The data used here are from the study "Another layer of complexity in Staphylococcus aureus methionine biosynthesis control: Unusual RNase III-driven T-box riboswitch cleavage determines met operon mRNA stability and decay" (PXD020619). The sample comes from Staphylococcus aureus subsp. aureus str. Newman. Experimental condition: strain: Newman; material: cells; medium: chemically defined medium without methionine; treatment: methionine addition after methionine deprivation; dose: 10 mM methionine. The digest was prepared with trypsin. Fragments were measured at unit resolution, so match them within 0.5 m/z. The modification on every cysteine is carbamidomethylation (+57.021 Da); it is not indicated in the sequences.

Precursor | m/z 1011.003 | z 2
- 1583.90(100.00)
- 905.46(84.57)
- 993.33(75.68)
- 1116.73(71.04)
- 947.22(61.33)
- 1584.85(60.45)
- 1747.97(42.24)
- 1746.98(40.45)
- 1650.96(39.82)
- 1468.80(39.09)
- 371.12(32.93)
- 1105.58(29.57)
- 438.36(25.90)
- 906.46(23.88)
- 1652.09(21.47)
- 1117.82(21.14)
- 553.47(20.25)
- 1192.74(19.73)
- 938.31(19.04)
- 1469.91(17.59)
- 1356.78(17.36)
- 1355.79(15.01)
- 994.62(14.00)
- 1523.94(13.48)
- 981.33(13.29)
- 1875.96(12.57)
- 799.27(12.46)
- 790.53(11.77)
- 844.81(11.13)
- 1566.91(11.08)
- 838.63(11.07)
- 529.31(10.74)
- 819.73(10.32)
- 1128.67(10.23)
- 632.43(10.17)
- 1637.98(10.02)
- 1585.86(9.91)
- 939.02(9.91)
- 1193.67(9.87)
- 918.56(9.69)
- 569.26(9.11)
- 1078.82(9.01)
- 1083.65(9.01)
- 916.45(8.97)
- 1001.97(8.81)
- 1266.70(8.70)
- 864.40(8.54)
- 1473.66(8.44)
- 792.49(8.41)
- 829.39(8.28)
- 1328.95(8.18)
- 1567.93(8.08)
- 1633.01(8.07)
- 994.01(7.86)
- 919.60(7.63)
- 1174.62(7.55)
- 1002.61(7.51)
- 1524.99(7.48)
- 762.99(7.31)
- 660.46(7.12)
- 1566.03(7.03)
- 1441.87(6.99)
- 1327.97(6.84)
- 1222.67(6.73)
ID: RVDGTFNDSLSYLDYKK - secure
Calculated mass: 2019.9902 Da
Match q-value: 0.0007
Source protein: Amino acid ABC transporter, amino acid-binding protein (NWMN_2313, A0A0H3KAB2)
Position in protein: 179-195
Protein's organism: Staphylococcus aureus
Measured neutral mass: 2019.991 Da
Labelled peaks: y3 (438.36), b5 (529.31), y4 (553.47), b7 (790.53), b14(2+) (792.49), b8 (905.46), b8 iso1 (906.46), b16(2+) (938.31), p-18(2+) (1001.97), b10 (1105.58), y9 (1116.73), y9 iso1 (1117.82), b11-18 (1174.62), b11 (1192.74), b11 iso1 (1193.67), y11-18 (1327.97), b12 (1355.79), b13 (1468.80), b13 iso1 (1469.91), b14-18 (1566.03), b14-17 (1566.91), b14-17 iso1 (1567.93), b14 (1583.90), b14 iso1 (1584.85), y14-18 (1633.01), y14 (1650.96), y14 iso1 (1652.09), b15 (1746.98), b15 iso1 (1747.97)